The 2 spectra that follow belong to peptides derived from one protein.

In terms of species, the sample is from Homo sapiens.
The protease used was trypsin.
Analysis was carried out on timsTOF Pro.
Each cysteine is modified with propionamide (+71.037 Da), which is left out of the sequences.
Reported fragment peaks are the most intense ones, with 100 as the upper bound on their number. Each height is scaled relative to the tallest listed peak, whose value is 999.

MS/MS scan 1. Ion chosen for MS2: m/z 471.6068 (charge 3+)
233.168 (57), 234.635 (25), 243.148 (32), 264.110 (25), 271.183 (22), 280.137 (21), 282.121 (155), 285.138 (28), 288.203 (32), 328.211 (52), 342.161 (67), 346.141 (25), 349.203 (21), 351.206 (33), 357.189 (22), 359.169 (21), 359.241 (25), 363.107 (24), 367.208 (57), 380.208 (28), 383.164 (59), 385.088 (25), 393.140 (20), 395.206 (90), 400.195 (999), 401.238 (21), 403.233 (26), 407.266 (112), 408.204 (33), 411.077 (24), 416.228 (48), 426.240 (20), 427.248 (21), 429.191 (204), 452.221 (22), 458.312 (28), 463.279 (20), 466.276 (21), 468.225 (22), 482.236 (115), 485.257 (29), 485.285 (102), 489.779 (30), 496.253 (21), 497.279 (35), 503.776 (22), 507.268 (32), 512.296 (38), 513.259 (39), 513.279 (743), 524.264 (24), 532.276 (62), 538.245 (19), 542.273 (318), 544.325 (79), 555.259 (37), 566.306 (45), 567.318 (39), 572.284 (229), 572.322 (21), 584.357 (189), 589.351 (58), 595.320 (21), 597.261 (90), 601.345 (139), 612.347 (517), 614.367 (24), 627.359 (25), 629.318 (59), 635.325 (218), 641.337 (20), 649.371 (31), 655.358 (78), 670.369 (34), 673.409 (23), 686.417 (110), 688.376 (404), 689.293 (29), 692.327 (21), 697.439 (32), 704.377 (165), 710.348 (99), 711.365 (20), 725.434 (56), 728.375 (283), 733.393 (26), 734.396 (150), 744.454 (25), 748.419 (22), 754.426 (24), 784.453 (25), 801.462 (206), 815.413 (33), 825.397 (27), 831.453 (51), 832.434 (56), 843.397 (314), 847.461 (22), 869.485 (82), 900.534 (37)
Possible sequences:
1. RQDIVLSGHFIK (prob. 99%)
Identified fragments: 264.110 -> int. SGH-H2O, 282.121 -> int. SGH, 285.138 -> int. HF, 383.164 -> b3-NH3, 395.206 -> int. LSGH, 400.195 -> b3, 401.238 -> y7++, 407.266 -> y3, 426.240 -> b8-H2O++, 429.191 -> int. SGHF, 485.285 -> a4, 496.253 -> b4-NH3, 503.776 -> b9++, 513.279 -> b4, 544.325 -> y4, 584.357 -> a5, 595.320 -> b5-NH3, 601.345 -> y5, 612.347 -> b5, 670.369 -> y6-H2O, 688.376 -> y6, 697.439 -> a6, 725.434 -> b6, 801.462 -> y7, 869.485 -> b8, 900.534 -> y8

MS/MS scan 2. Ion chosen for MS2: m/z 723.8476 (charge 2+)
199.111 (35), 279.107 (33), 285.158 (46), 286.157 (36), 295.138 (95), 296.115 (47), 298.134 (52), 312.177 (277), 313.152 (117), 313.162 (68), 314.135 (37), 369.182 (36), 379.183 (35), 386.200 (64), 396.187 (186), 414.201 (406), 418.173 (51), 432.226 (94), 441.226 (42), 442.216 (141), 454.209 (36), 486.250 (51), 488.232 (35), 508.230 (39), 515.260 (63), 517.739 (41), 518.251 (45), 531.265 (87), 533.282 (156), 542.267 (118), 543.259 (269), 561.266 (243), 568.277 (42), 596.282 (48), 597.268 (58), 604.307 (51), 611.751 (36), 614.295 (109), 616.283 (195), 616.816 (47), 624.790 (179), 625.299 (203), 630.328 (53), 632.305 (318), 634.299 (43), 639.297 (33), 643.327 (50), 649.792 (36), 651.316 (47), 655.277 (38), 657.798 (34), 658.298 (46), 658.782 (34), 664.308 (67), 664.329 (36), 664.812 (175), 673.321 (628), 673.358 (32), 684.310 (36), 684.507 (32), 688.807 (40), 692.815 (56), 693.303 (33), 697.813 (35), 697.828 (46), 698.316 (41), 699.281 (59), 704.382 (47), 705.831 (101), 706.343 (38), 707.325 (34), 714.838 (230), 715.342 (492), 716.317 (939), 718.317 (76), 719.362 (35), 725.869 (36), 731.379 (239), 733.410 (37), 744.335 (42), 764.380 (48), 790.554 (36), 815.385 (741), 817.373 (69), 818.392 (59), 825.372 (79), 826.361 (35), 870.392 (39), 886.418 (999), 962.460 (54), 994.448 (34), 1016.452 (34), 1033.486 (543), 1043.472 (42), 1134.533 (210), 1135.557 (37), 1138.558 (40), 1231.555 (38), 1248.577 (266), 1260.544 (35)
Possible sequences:
1. TPNTFAVCTEHR (prob. 99%)
Identified fragments: 199.111 -> b2, 285.158 -> a3, 295.138 -> b3-H2O, 312.177 -> y2, 313.152 -> b3, 396.187 -> b4-H2O, 414.201 -> b4, 441.226 -> y3, 542.267 -> y4, 543.259 -> b5-H2O, 561.266 -> b5, 604.307 -> a6, 614.295 -> b6-H2O, 616.283 -> y10-NH3++, 624.790 -> y10++, 630.328 -> int. PNTFAV, 632.305 -> b6, 664.308 -> y11-H2O++, 664.812 -> y11-NH3++, 673.321 -> y11++, 698.316 -> y5-H2O, 699.281 -> y5-NH3, 714.838 -> precursor-H2O++, 715.342 -> precursor-NH3++, 716.317 -> y5, 731.379 -> b7, 815.385 -> y6, 886.418 -> y7, 1016.452 -> y8-NH3, 1033.486 -> y8, 1134.533 -> y9, 1231.555 -> y10-NH3, 1248.577 -> y10

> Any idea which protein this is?
Kinesin-like protein KIF1A (KIF1A, Q12756).